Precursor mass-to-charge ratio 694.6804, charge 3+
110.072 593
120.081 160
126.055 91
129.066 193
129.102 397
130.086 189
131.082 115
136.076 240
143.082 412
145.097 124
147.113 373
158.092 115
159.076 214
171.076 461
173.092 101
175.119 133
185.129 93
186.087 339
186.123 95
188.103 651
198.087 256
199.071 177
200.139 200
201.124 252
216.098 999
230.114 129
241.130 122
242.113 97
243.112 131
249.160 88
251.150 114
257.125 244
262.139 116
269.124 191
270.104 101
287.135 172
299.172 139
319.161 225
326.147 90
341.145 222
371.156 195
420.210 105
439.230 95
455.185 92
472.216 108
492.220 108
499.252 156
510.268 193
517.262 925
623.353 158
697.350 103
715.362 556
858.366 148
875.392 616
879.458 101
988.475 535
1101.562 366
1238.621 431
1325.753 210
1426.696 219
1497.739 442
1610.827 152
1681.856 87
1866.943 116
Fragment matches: Imm-H 110.07, y1-H2O 129.10, y1-NH3 130.09, internal AS-CO 131.08, internal TA-CO 145.10, y1 147.11, internal AN-CO 158.09, internal AS 159.08, internal TA 173.09, internal AL 185.13, internal AN 186.09, a2 188.10, b2-H2O 198.09, b2-NH3 199.07, b2 216.10, internal HL 251.15, internal ANA 257.13, y2 262.14, b3-H2O 269.12, b3 287.14, internal NAL 299.17, y3 319.16, internal STH 326.15, internal PTGD 371.16, y4 420.21, internal STHL 439.23, b5-NH3 455.19, b5 472.22, y5-H2O 499.25, y5 517.26, y7-H2O 697.35, y7 715.36, y8-NH3 858.37, y8 875.39, y9 988.48, y10 1101.56, y11 1238.62, y13 1426.70, y14 1497.74, y15 1610.83, y16 1681.86, y18 1866.94
Suggested sequence: NTANALASTHLIC(cam)PTPTGDK - 99%
Formula: C87H144N26O31S; Calculated monoisotopic mass: 2081.0212 Da; Cleavages seen: 16 of 19; Observed mass: 2081.019 Da; Order not fixed by the main ion series: N1-T2, S8-T9, P14-T15

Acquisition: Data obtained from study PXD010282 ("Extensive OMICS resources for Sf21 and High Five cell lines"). The study's record names Spodoptera frugiperda and Trichoplusia ni. Sample conditions: strain: Sf21; material: cells; extract: tryptic peptides, high pH reversed-phase prefractionated; method: MaxQuant Andromeda peak list, HCD FTMS. Protease for the digest: trypsin. Peaks come from MaxQuant's processed lists, in which most multiply charged fragments are given as 1+.